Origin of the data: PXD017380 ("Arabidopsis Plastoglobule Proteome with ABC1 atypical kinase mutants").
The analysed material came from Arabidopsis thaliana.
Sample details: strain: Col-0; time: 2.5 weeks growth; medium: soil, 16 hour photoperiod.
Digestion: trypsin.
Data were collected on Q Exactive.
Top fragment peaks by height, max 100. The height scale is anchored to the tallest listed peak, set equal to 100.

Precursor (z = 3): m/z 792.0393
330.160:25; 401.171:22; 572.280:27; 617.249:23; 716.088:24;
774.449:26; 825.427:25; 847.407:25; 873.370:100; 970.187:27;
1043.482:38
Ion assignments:
572.280 → y4
873.370 → y6
1043.482 → y8
401.171 → b4
Candidate: GIDDIM[Oxidation]VSLAANDGIDWFDYK - weak